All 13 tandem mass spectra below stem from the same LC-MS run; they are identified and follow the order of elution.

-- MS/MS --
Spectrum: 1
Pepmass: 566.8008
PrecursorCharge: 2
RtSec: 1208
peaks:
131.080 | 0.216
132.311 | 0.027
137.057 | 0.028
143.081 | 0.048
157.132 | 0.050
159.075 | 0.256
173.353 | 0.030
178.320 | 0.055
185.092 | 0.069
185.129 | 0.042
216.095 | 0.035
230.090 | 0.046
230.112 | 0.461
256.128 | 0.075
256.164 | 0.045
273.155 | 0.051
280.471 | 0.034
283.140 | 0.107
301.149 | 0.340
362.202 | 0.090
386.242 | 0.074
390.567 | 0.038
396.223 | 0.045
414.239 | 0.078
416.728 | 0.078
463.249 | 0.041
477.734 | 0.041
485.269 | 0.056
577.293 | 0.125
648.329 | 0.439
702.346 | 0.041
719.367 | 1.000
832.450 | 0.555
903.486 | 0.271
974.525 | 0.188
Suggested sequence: SAAALAANTSQK
Estimated confidence: 99%
Precursor error: -1.2 ppm
Explained intensity: 90%
Cleavages seen: 8 of 11
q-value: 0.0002
Ions assigned: 362.202 = y3, 463.249 = y4, 577.293 = y5, 648.329 = y6, 719.367 = y7, 832.450 = y8, 416.728 = y8^2, 903.486 = y9, 974.525 = y10, 159.075 = b2, 230.112 = b3, 301.149 = b4, 414.239 = b5, 485.269 = b6, 702.346 = y7-NH3, 283.140 = b4-H2O, 396.223 = b5-H2O, 131.080 = a2, 273.155 = a4, 143.081 = int(AA), 157.132 = int(AL-CO), 185.129 = int(AL), 216.095 = int(NT), 256.164 = int(AAL)

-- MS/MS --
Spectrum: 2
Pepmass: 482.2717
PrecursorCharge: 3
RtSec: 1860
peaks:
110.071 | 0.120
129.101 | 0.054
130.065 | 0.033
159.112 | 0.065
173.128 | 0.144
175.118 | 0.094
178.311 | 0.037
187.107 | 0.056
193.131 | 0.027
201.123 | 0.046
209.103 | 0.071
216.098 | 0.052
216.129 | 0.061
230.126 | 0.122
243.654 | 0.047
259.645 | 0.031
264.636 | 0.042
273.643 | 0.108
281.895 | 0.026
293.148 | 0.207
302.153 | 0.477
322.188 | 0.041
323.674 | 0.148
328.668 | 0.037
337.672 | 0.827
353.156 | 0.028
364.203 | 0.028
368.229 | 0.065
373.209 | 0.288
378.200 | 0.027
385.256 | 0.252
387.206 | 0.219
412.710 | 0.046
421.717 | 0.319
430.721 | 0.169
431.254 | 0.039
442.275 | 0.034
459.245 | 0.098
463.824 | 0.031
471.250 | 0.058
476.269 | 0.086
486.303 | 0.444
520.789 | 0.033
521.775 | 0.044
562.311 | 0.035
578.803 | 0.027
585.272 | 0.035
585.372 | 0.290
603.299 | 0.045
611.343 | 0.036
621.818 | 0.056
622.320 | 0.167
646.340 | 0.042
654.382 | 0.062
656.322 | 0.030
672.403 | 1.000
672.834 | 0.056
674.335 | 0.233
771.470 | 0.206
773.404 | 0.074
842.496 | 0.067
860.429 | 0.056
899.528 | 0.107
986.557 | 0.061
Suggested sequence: HAIHSGAVSVTPIR
Estimated confidence: 99%
Precursor error: -1.0 ppm
Explained intensity: 83%
Cleavages seen: 11 of 13
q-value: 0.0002
Ions assigned: 175.118 = y1, 385.256 = y3, 193.131 = y3^2, 486.303 = y4, 243.654 = y4^2, 585.372 = y5, 672.403 = y6, 771.470 = y7, 899.528 = y9, 986.557 = y10, 562.311 = y11^2, 209.103 = b2, 322.188 = b3, 459.245 = b4, 230.126 = b4^2, 273.643 = b5^2, 603.299 = b6, 302.153 = b6^2, 674.335 = b7, 337.672 = b7^2, 773.404 = b8, 387.206 = b8^2, 860.429 = b9, 430.721 = b9^2, 368.229 = y3-NH3, 264.636 = b5-H2O^2, 293.148 = b6-H2O^2, 656.322 = b7-H2O, 328.668 = b7-H2O^2, 378.200 = b8-H2O^2, 421.717 = b9-H2O^2, 471.250 = b10-H2O^2, 521.775 = b11-H2O^2, 431.254 = a4, 646.340 = a7, 476.269 = parent-H2O^3, 159.112 = int(VS-CO), 173.128 = int(VT-CO), 187.107 = int(VS), 201.123 = int(VT), 216.098 = int(SGA), 353.156 = int(HSGA), 110.071 = H immonium

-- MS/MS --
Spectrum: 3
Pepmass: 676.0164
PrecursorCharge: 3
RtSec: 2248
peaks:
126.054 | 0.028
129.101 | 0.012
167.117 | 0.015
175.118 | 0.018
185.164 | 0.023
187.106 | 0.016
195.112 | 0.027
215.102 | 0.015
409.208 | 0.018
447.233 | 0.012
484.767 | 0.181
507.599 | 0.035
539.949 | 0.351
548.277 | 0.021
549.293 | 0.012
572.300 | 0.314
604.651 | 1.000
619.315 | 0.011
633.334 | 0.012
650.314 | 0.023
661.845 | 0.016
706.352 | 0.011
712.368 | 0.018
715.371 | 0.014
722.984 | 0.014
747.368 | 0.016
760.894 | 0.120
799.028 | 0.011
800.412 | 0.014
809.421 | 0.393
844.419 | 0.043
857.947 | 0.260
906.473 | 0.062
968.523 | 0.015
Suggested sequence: VDPPPPTGPAEPRPGEGISR
Estimated confidence: 99%
Precursor error: -0.3 ppm
Explained intensity: 79%
Cleavages seen: 11 of 19
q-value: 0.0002
Ions assigned: 175.118 = y1, 715.371 = y7, 968.523 = y9, 484.767 = y9^2, 549.293 = y10^2, 633.334 = y12^2, 661.845 = y13^2, 712.368 = y14^2, 760.894 = y15^2, 809.421 = y16^2, 857.947 = y17^2, 572.300 = y17^3, 906.473 = y18^2, 604.651 = y18^3, 215.102 = b2, 409.208 = b4, 800.412 = y16-H2O^2, 187.106 = a2

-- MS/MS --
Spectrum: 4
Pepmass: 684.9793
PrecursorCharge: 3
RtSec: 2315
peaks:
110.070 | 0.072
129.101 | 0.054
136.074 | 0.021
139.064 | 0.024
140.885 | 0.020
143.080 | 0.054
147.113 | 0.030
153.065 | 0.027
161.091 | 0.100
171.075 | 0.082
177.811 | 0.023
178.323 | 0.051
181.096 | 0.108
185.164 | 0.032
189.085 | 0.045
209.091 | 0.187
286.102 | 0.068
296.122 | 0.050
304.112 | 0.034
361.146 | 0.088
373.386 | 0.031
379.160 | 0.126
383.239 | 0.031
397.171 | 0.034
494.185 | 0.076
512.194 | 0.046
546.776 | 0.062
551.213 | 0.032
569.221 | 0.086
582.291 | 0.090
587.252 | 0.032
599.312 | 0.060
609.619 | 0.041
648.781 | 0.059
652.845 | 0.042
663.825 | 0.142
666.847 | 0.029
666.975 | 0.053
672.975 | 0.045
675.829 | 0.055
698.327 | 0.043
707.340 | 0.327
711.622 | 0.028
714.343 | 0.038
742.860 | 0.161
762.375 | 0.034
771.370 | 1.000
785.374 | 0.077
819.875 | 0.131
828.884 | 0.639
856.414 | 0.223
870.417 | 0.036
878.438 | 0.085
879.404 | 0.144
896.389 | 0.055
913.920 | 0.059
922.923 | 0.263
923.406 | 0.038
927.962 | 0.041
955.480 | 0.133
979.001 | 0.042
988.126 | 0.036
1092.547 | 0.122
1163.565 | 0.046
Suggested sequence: [-17.0265]-QPSTDGASYAHVAADSEHVK
Estimated confidence: 99%
Precursor error: -1.2 ppm
Explained intensity: 83%
Cleavages seen: 16 of 19
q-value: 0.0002
Ions assigned: 147.113 = y1, 383.239 = y3, 599.312 = y5, 714.343 = y6, 785.374 = y7, 856.414 = y8, 955.480 = y9, 1092.547 = y10, 546.776 = y10^2, 1163.565 = y11, 582.291 = y11^2, 663.825 = y12^2, 707.340 = y13^2, 742.860 = y14^2, 771.370 = y15^2, 828.884 = y16^2, 879.404 = y17^2, 922.923 = y18^2, 209.091 = b2, 296.122 = b3, 397.171 = b4, 512.194 = b5, 569.221 = b6, 129.101 = y1-H2O, 698.327 = y13-H2O^2, 762.375 = y15-H2O^2, 819.875 = y16-H2O^2, 913.920 = y18-H2O^2, 379.160 = b4-H2O, 494.185 = b5-H2O, 551.213 = b6-H2O, 181.096 = a2, 143.080 = int(AA), 161.091 = int(ST-CO), 171.075 = int(ST-H2O), 189.085 = int(ST), 286.102 = int(STD-H2O), 304.112 = int(STD), 110.070 = H immonium, 136.074 = Y immonium

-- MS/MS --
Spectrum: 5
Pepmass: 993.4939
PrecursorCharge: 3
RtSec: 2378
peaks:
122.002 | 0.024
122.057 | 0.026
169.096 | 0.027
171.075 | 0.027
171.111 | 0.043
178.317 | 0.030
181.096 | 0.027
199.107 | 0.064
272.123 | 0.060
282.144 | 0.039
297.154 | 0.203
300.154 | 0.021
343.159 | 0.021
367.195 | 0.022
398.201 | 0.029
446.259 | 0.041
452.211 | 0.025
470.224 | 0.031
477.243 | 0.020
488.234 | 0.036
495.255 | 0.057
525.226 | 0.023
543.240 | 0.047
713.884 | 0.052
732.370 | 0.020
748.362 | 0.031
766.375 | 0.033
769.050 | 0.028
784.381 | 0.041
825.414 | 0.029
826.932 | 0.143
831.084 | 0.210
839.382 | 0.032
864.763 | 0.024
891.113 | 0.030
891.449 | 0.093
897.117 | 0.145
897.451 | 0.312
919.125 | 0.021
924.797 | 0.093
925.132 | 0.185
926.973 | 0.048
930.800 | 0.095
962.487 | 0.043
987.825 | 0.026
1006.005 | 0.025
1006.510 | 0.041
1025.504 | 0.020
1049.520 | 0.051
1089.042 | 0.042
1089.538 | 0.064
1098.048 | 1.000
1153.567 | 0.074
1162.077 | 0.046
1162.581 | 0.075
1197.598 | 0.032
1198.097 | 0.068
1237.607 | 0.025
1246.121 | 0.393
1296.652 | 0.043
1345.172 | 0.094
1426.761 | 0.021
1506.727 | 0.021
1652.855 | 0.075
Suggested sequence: TSTPTPAQPSSAAEPESPTRPATAAQGLEK
Estimated confidence: 90%
Precursor error: -1.0 ppm
Explained intensity: 80%
Cleavages seen: 14 of 29
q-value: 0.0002
Protein: UTP--glucose-1-phosphate uridylyltransferase (FGENESH: predicted gene_17.195, A0A0K3CVX1)
Ions assigned: 446.259 = y4, 1426.761 = y14, 713.884 = y14^2, 1652.855 = y16, 826.932 = y16^2, 891.449 = y17^2, 926.973 = y18^2, 962.487 = y19^2, 1006.005 = y20^2, 1049.520 = y21^2, 1098.048 = y22^2, 1162.077 = y23^2, 1246.121 = y25^2, 1296.652 = y26^2, 1345.172 = y27^2, 897.117 = y27^3, 930.800 = y28^3, 488.234 = b5, 784.381 = b8, 1089.042 = y22-H2O^2, 1089.538 = y22-NH3^2, 1153.567 = y23-NH3^2, 1237.607 = y25-NH3^2, 171.075 = b2-H2O, 272.123 = b3-H2O, 470.224 = b5-H2O, 766.375 = b8-H2O, 987.825 = parent-NH3^3, 169.096 = int(PA), 171.111 = int(GL), 181.096 = int(TP-H2O), 199.107 = int(TP), 282.144 = int(TPT-H2O), 297.154 = int(PAQ), 300.154 = int(TPT), 343.159 = int(PSSA), 367.195 = int(PTPA), 398.201 = int(TPAQ), 495.255 = int(PTPAQ), 543.240 = int(PSSAAE), 897.451 = y27^3 M+1, 1006.510 = y20^2 M+1, 1162.581 = y23^2 M+1

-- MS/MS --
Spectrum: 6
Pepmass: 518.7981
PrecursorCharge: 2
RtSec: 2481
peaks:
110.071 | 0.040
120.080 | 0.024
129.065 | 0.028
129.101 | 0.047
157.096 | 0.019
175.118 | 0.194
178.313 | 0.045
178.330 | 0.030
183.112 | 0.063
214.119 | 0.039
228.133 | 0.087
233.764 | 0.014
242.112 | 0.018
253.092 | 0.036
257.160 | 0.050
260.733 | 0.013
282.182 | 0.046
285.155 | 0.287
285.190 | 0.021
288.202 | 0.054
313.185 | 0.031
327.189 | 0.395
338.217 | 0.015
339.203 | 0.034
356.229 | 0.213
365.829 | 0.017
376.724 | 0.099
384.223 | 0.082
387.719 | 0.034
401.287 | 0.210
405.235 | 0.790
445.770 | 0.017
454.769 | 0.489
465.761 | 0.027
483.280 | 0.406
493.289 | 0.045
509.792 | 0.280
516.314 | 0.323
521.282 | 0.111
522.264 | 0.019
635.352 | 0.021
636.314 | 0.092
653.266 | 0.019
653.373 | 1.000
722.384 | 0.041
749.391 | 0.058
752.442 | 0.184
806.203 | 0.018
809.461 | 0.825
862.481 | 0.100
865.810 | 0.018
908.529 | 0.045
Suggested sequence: AGVGVHDLIR
Estimated confidence: 99%
Precursor error: -0.8 ppm
Explained intensity: 92%
Cleavages seen: 9 of 9
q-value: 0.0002
Ions assigned: 175.118 = y1, 288.202 = y2, 401.287 = y3, 516.314 = y4, 653.373 = y5, 327.189 = y5^2, 752.442 = y6, 376.724 = y6^2, 809.461 = y7, 405.235 = y7^2, 908.529 = y8, 454.769 = y8^2, 483.280 = y9^2, 129.065 = b2, 228.133 = b3, 285.155 = b4, 384.223 = b5, 521.282 = b6, 636.314 = b7, 749.391 = b8, 862.481 = b9, 257.160 = a4, 356.229 = a5, 493.289 = a6, 509.792 = parent-H2O^2, 129.101 = int(GV-CO), 157.096 = int(GV), 214.119 = int(GVG), 253.092 = int(HD), 313.185 = int(GVGV), 110.071 = H immonium

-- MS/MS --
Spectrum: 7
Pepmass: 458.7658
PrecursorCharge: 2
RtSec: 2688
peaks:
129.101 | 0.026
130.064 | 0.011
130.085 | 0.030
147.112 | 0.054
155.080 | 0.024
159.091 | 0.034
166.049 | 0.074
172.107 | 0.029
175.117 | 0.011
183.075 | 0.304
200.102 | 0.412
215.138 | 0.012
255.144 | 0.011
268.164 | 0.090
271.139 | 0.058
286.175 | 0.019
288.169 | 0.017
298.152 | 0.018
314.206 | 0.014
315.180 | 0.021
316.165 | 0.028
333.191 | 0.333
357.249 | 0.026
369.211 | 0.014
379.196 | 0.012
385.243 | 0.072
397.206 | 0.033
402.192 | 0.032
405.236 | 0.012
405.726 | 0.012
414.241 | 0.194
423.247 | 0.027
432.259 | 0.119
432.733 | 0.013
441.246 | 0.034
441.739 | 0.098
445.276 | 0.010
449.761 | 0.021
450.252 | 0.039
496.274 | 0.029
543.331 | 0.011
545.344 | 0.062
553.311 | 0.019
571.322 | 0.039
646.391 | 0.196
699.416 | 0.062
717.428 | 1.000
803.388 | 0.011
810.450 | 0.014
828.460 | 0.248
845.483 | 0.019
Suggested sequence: AQATLVWK
Estimated confidence: 99%
Precursor error: -0.8 ppm
Explained intensity: 86%
Cleavages seen: 7 of 7
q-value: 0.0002
Ions assigned: 147.112 = y1, 333.191 = y2, 432.259 = y3, 545.344 = y4, 646.391 = y5, 717.428 = y6, 845.483 = y7, 423.247 = y7^2, 200.102 = b2, 271.139 = b3, 129.101 = y1-H2O, 130.085 = y1-NH3, 315.180 = y2-H2O, 316.165 = y2-NH3, 699.416 = y6-H2O, 828.460 = y7-NH3, 414.241 = y7-H2O^2, 183.075 = b2-NH3, 172.107 = a2, 449.761 = parent-H2O^2, 450.252 = parent-NH3^2, 215.138 = int(TL), 268.164 = int(ATL-H2O), 286.175 = int(ATL), 314.206 = int(TLV), 385.243 = int(ATLV), 159.091 = W immonium

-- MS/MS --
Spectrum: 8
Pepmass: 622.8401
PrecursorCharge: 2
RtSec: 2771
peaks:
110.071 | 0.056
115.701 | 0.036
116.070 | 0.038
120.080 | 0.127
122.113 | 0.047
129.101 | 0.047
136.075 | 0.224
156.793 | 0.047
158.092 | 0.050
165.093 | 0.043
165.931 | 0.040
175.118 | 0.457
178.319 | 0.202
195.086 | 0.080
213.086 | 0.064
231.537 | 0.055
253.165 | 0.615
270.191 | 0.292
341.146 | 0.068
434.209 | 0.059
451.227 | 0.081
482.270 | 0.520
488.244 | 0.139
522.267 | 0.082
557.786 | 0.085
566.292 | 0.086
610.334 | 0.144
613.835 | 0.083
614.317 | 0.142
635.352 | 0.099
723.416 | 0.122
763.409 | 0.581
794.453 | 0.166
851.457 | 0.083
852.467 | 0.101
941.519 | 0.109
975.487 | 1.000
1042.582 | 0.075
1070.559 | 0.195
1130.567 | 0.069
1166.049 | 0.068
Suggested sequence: LRPDQLAFER
Estimated confidence: 99%
Precursor error: -1.3 ppm
Explained intensity: 80%
Cleavages seen: 8 of 9
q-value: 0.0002
Ions assigned: 175.118 = y1, 451.227 = y3, 522.267 = y4, 635.352 = y5, 763.409 = y6, 975.487 = y8, 488.244 = y8^2, 566.292 = y9^2, 270.191 = b2, 482.270 = b4, 610.334 = b5, 723.416 = b6, 794.453 = b7, 941.519 = b8, 1070.559 = b9, 158.092 = y1-NH3, 434.209 = y3-NH3, 557.786 = y9-NH3^2, 253.165 = b2-NH3, 613.835 = parent-H2O^2, 614.317 = parent-NH3^2, 213.086 = int(PD), 341.146 = int(PDQ), 120.080 = F immonium

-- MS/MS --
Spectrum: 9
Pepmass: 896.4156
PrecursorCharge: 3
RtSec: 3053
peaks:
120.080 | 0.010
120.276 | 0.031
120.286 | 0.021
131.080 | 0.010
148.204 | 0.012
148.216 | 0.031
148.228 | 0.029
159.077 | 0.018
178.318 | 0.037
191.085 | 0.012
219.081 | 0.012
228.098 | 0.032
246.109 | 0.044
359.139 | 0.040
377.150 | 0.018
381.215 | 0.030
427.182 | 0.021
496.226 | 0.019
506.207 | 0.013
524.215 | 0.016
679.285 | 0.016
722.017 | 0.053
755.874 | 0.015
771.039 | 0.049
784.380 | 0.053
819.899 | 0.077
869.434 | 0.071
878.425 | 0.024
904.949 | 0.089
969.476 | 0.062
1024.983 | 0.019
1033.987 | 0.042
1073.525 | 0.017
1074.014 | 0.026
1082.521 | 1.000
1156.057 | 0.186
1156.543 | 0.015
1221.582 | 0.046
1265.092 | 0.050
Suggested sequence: SASMFPEEAVAGEEQESPARPSPQR
Estimated confidence: 90%
Precursor error: -1.6 ppm
Explained intensity: 85%
Cleavages seen: 11 of 24
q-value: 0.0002
Protein: BY PROTMAP: gi|472585334|gb|EMS22888.1| transmembrane GTPase fzo1 [Rhodosporidium toruloides NP11] gi|647399556|emb|CDR44414.1| RHTO0S09e03928g1_1 [Rhodosporidium toruloides] (FGENESH: predicted gene_11.183, A0A0K3CRP3)
Ions assigned: 755.874 = y13^2, 784.380 = y14^2, 819.899 = y15^2, 869.434 = y16^2, 904.949 = y17^2, 969.476 = y18^2, 1033.987 = y19^2, 1082.521 = y20^2, 1156.057 = y21^2, 1221.582 = y22^2, 1265.092 = y23^2, 159.077 = b2, 246.109 = b3, 377.150 = b4, 524.215 = b5, 1024.983 = y19-H2O^2, 1073.525 = y20-H2O^2, 1074.014 = y20-NH3^2, 228.098 = b3-H2O, 359.139 = b4-H2O, 506.207 = b5-H2O, 131.080 = a2, 496.226 = a5, 191.085 = int(SM-CO), 219.081 = int(SM), 427.182 = int(PEEA), 120.080 = F immonium

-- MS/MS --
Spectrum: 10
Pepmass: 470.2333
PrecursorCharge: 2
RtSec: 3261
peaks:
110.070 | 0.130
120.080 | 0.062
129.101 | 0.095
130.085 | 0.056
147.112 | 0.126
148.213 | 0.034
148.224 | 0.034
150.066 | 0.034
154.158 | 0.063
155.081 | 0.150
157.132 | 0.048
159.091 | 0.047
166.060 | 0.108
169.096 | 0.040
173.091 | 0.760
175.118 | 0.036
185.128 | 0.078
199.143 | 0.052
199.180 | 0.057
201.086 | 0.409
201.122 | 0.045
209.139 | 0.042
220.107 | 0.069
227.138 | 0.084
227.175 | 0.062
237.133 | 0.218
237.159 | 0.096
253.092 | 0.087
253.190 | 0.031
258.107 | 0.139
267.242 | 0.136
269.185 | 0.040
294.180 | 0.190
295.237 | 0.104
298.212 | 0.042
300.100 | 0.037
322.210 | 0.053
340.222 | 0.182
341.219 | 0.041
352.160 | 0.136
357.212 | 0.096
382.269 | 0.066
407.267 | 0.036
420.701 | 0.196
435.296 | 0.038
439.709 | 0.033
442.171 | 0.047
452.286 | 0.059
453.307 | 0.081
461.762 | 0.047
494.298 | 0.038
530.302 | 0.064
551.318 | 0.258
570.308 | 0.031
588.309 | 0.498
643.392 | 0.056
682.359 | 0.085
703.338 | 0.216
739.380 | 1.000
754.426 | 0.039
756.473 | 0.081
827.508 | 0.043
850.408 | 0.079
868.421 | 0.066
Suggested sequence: AEGMGSLFK
Estimated confidence: 99%
Precursor error: -1.2 ppm
Explained intensity: 46%
Cleavages seen: 8 of 8
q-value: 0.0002
Ions assigned: 147.112 = y1, 294.180 = y2, 407.267 = y3, 494.298 = y4, 551.318 = y5, 682.359 = y6, 739.380 = y7, 868.421 = y8, 201.086 = b2, 258.107 = b3, 129.101 = y1-H2O, 130.085 = y1-NH3, 850.408 = y8-H2O, 173.091 = a2, 201.122 = int(SL), 120.080 = F immonium

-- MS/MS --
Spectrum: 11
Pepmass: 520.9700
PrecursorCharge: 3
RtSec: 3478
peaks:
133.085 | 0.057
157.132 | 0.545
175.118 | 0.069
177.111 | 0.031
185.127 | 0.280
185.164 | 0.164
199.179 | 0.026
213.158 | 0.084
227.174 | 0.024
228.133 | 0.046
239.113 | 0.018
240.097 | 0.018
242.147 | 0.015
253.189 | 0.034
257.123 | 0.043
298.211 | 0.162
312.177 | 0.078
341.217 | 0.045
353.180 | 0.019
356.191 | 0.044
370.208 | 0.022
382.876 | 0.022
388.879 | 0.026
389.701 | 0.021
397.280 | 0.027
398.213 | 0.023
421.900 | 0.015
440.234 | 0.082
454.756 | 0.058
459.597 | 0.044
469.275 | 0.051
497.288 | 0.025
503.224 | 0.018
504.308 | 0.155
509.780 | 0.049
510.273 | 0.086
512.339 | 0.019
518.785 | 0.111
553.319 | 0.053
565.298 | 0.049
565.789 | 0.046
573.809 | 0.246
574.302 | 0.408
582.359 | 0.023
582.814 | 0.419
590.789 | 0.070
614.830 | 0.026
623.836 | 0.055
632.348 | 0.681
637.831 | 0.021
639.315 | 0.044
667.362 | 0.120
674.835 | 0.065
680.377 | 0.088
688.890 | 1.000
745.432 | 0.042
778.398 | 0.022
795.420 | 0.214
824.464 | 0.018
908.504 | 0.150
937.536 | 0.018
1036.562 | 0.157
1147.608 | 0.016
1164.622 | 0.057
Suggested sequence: ALLVQQIQNLQHR
Estimated confidence: 99%
Precursor error: -0.9 ppm
Explained intensity: 84%
Cleavages seen: 12 of 12
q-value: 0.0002
Ions assigned: 175.118 = y1, 312.177 = y2, 440.234 = y3, 553.319 = y4, 667.362 = y5, 795.420 = y6, 398.213 = y6^2, 908.504 = y7, 454.756 = y7^2, 1036.562 = y8, 518.785 = y8^2, 1164.622 = y9, 582.814 = y9^2, 632.348 = y10^2, 421.900 = y10^3, 688.890 = y11^2, 459.597 = y11^3, 745.432 = y12^2, 497.288 = y12^3, 185.127 = b2, 298.211 = b3, 397.280 = b4, 778.398 = y6-NH3, 389.701 = y6-NH3^2, 510.273 = y8-NH3^2, 574.302 = y9-NH3^2, 623.836 = y10-NH3^2, 680.377 = y11-NH3^2, 157.132 = a2, 185.164 = int(LV-CO), 199.179 = int(LL-CO), 213.158 = int(LV), 227.174 = int(LL), 228.133 = int(VQ), 242.147 = int(QI), 257.123 = int(QQ), 341.217 = int(LVQ), 356.191 = int(VQQ), 370.208 = int(QQI), 469.275 = int(LVQQ)

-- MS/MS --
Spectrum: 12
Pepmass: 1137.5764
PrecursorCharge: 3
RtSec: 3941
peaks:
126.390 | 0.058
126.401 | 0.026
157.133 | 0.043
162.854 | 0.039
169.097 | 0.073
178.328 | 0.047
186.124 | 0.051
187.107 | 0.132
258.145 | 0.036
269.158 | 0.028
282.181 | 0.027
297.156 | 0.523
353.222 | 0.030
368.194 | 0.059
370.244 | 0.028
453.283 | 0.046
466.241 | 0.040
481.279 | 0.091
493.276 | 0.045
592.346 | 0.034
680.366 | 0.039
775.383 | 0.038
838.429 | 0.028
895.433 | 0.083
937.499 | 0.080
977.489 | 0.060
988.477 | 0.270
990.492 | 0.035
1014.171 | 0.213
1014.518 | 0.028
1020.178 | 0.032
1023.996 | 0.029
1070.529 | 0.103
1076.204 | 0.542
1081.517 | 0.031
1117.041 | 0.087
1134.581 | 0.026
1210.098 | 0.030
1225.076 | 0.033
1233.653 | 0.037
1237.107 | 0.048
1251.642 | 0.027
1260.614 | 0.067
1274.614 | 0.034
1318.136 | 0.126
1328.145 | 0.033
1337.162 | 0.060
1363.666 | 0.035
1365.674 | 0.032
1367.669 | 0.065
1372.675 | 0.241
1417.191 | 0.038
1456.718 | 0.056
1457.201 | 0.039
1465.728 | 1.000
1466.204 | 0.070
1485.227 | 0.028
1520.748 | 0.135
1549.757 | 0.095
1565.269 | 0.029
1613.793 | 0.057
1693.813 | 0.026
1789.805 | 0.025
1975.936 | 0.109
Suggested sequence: ALPAQPVVDTSVASVPANGSPSPSSHDRLDSIAPA
Estimated confidence: 99%
Precursor error: -1.2 ppm
Explained intensity: 70%
Cleavages seen: 18 of 34
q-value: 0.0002
Protein: BY PROTMAP: gi|472584191|gb|EMS21797.1| RNA-binding protein [Rhodosporidium toruloides NP11] (FGENESH: predicted gene_10.115, A0A0K3CL48)
Ions assigned: 187.107 = y2, 258.145 = y3, 1365.674 = y13, 1549.757 = y15, 775.383 = y15^2, 1693.813 = y17, 1975.936 = y20, 988.477 = y20^2, 1081.517 = y22^2, 1117.041 = y23^2, 1210.098 = y25^2, 1260.614 = y26^2, 1318.136 = y27^2, 1367.669 = y28^2, 1417.191 = y29^2, 1465.728 = y30^2, 1565.269 = y32^2, 1613.793 = y33^2, 1076.204 = y33^3, 282.181 = b3, 353.222 = b4, 481.279 = b5, 1520.748 = b31^2, 169.097 = y2-H2O, 895.433 = y18-H2O^2, 1456.718 = y30-H2O^2, 1457.201 = y30-NH3^2, 157.133 = a2, 453.283 = a5, 297.156 = int(PAQ), 493.276 = int(PAQPV), 592.346 = int(PAQPVV)

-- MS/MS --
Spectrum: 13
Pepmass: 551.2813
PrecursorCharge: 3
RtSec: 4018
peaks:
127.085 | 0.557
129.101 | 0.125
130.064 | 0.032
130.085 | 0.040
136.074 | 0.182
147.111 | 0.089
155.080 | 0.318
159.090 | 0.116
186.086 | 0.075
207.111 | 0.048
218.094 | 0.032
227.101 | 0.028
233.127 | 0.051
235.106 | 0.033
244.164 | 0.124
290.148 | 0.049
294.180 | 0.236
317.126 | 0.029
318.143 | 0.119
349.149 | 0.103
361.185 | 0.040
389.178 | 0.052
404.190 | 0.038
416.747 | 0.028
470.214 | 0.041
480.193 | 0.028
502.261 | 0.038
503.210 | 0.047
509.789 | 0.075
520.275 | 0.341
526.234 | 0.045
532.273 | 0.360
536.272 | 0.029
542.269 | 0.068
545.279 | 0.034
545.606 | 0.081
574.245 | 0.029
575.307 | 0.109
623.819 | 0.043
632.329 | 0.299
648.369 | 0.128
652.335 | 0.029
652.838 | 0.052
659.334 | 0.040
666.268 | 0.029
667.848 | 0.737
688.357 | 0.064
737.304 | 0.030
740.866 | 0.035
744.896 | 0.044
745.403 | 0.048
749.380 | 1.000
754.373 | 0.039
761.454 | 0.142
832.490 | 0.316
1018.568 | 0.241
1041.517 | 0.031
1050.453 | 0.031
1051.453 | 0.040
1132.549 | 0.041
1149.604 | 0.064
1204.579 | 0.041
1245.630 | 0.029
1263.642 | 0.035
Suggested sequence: GPYANMWALKPEFK
Estimated confidence: 99%
Precursor error: -0.5 ppm
Explained intensity: 86%
Cleavages seen: 12 of 13
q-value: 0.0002
Ions assigned: 147.111 = y1, 294.180 = y2, 520.275 = y4, 648.369 = y5, 761.454 = y6, 832.490 = y7, 416.747 = y7^2, 1018.568 = y8, 509.789 = y8^2, 1149.604 = y9, 575.307 = y9^2, 1263.642 = y10, 632.329 = y10^2, 667.848 = y11^2, 749.380 = y12^2, 532.273 = y13^3, 155.080 = b2, 318.143 = b3, 389.178 = b4, 1132.549 = b10, 129.101 = y1-H2O, 130.085 = y1-NH3, 502.261 = y4-H2O, 1245.630 = y10-H2O, 623.819 = y10-NH3^2, 659.334 = y11-NH3^2, 740.866 = y12-NH3^2, 127.085 = a2, 290.148 = a3, 361.185 = a4, 545.279 = parent-H2O^3, 545.606 = parent-NH3^3, 186.086 = int(AN), 207.111 = int(YA-CO), 227.101 = int(PE), 235.106 = int(YA), 317.126 = int(ANM), 349.149 = int(YAN), 136.074 = Y immonium, 159.090 = W immonium

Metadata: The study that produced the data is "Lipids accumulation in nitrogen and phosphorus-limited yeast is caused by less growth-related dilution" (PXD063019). The study covers Yarrowia lipolytica and Rhodotorula toruloides. Sample conditions: strain: IFO0880; material: cells; method: label-free data-dependent acquisition, Orbitrap Fusion Lumos. The protease here was trypsin. Fragment ions were generated by HCD.